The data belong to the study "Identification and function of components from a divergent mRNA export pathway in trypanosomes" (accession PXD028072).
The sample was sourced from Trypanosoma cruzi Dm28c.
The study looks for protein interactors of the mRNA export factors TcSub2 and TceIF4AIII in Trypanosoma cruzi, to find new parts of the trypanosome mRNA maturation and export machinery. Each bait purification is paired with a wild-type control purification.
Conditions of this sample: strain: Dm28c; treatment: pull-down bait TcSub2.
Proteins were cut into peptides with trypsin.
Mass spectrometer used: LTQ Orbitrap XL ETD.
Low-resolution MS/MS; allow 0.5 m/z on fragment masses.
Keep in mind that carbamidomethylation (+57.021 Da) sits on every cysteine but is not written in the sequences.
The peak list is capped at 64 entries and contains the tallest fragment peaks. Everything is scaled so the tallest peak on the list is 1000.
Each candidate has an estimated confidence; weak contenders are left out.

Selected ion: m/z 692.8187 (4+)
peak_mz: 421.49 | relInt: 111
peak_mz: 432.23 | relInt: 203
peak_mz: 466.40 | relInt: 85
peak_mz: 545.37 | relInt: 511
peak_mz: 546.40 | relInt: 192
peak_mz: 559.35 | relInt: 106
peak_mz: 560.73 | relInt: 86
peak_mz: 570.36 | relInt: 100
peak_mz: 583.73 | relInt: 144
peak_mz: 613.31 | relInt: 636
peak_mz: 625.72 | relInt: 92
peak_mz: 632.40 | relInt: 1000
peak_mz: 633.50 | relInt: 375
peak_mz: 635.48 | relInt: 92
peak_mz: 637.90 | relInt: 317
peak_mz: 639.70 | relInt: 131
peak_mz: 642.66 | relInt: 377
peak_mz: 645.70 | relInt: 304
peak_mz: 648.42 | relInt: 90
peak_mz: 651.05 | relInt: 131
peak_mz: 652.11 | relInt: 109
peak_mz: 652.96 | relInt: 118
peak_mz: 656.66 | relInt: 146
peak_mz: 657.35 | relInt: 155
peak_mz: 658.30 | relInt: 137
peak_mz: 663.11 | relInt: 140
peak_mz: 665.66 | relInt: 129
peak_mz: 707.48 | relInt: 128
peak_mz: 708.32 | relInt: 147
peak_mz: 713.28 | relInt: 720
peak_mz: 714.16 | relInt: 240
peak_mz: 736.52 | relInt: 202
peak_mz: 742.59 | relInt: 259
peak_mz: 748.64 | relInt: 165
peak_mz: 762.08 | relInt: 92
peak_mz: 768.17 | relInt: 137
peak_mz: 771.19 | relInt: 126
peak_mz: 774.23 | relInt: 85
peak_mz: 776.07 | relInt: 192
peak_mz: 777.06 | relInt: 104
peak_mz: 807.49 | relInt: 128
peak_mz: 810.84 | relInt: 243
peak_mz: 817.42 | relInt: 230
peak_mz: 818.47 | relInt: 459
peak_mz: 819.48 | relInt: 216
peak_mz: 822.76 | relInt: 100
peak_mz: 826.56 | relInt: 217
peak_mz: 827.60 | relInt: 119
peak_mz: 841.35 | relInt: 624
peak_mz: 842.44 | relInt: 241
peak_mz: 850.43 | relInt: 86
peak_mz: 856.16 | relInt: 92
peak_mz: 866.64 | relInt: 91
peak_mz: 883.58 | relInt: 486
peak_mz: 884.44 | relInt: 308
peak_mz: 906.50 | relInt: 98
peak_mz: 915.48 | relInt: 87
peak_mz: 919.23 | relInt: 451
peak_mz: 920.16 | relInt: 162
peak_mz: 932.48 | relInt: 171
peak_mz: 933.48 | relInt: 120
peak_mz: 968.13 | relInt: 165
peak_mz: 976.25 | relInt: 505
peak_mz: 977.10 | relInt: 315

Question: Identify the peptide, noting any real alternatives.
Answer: GQHWGSQPGHTVDYTNANWSLQER (0.99)

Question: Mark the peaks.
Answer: y5 (632.40); b19^3+ (713.28); b17^3+ (613.31); y4 (545.37); b18^2+ (976.25); b16^2+ (883.58); y6 (818.47); b17^2+ (919.23); y5 iso1 (633.50); b15^2+ (826.56); y6 iso1 (819.48); y3 (432.23); b14^2+ (776.07); y4 iso1 (546.40); y7 (932.48); y7 iso1 (933.48)

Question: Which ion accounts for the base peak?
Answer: m/z 632.40 is identified as y5, representing the last 5 residues (SLQER), charge 1+.